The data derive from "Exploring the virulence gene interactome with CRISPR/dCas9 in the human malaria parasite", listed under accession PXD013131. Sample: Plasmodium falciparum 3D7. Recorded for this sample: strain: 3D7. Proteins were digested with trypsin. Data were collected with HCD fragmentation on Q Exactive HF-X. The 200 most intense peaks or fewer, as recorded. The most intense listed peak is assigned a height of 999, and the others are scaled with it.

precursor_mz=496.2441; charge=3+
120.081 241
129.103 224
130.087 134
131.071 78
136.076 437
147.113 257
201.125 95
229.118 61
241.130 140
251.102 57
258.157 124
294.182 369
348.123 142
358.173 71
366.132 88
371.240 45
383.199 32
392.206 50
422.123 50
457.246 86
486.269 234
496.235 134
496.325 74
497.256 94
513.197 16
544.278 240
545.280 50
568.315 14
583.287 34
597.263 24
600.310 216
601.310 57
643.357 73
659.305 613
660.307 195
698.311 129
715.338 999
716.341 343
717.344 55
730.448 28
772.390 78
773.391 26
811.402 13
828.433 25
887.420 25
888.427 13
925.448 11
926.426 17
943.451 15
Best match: TRLDNDLDSYFK [0.99]
Mods: none | Calculated mass: 1485.7100 Da | Mass error: +0.3 ppm | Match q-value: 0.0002 | Source protein: FoP domain-containing protein, putative (PF3D7_0519700, C0H4F1) | Location: 163-174 | Organism: Plasmodium falciparum | Precursor neutral mass: 1485.710 Da | Order not shown by the fragments: T1-R2
Ions assigned: b6 (715.338); y5 (659.305); Y immonium (136.076); y2 (294.182); b6 13C (716.341); y1 (147.113); F immonium (120.081); y4 (544.278); b4 (486.269); y1-H2O (129.103); b5 (600.310); y5 13C (660.307); internal DSY-H2O (348.123); b2-NH3 (241.130); y1-NH3 (130.087); b6-NH3 (698.311); b2 (258.157); internal LD-CO (201.125); internal DSY (366.132); y3 (457.246); y6 (772.390); b6++ (358.173); internal LD (229.118); internal SY (251.102); b5 13C (601.310); b6 13C2 (717.344); y4 13C (545.280); b3 (371.240); b5-NH3 (583.287); y6 13C (773.391); y7 (887.420); b8-NH3 (926.426); internal DSYF (513.197); b8 (943.451); y7 13C (888.427); b7-NH3 (811.402); b8-H2O (925.448)